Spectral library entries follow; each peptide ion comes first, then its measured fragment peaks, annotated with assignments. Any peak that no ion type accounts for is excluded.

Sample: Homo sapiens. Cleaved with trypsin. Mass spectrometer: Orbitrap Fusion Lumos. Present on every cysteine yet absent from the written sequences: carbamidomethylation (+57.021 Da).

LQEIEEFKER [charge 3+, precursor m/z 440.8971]
120.080 46 immonium F
175.119 54 y1
225.124 27 b2-NH3
242.149 31 b2
304.161 24 y2
410.204 30 y6-H2O++
432.255 43 y3
531.268 46 y8-H2O++
579.324 67 y4
595.788 65 y9-NH3++
604.305 64 y9++
708.363 58 y5
837.410 100 y6
950.497 25 y7
Certainty: 99%

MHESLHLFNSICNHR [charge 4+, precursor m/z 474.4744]
175.119 30 y1
241.112 8 a2
262.119 6 FN internal
269.107 33 b2
293.630 8 y4++
312.178 12 y2
368.166 17 b6++
398.150 7 b3
424.710 12 b7++
426.221 27 y3
441.714 7 y14++++
450.709 8 y7++
467.227 10 HESL internal
498.242 8 b8++
524.248 17 y8++
555.264 19 b9++
569.226 14 y4-NH3
580.258 7 b5-H2O
580.786 7 y9++
586.252 100 y4
588.617 6 y14+++
589.775 10 b10-H2O++
598.265 9 b5
598.781 13 b10++
699.337 13 y5
735.324 11 b6
786.367 17 y6
900.411 18 y7
1047.478 12 y8
Certainty: 99%